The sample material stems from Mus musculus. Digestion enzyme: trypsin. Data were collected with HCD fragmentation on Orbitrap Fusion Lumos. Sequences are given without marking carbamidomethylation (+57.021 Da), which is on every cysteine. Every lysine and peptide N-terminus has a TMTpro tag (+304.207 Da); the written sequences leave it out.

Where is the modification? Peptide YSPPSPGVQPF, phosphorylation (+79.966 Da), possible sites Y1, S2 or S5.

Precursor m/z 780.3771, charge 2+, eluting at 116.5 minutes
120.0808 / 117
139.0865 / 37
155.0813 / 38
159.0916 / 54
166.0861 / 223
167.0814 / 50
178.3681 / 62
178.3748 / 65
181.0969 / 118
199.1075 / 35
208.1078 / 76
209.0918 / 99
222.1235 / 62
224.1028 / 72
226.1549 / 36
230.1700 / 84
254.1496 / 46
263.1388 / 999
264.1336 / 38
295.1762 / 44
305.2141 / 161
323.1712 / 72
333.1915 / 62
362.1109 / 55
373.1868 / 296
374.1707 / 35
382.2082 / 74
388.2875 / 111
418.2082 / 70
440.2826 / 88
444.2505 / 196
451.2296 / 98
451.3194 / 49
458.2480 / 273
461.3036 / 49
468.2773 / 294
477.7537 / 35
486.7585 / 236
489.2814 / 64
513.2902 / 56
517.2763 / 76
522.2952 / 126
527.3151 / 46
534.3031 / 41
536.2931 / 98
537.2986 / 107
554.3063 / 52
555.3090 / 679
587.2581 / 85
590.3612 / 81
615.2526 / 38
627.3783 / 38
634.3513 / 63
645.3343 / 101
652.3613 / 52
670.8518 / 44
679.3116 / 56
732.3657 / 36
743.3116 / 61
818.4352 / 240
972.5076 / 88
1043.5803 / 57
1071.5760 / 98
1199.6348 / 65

Evidence: b2 at 555.3090 and b3 at 652.3613. Fits S5. Does not fit S2. Checked against b1 at 468.2773, b2 at 555.3090 and b3 at 652.3613: S5 fits, no fit for Y1. Localized to S5: YSPPS(ph)PGVQPF.

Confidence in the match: 99%
Annotation:
120.0808 imm(F)
155.0813 int(PG)
166.0861 y1
254.1496 int(PGV)
263.1388 y2
305.2141 cleaved tag
362.1109 int(PPS(ph))
373.1868 y3-H2O
374.1707 y3-NH3
382.2082 int(PGVQ)
440.2826 a1
468.2773 b1
527.3151 a2
537.2986 b2-H2O
555.3090 b2
615.2526 int(PPS(ph)PGV)
634.3513 b3-H2O
652.3613 b3
818.4352 b5-H3PO4
972.5076 b7-H3PO4
1071.5760 b8-H3PO4
1199.6348 b9-H3PO4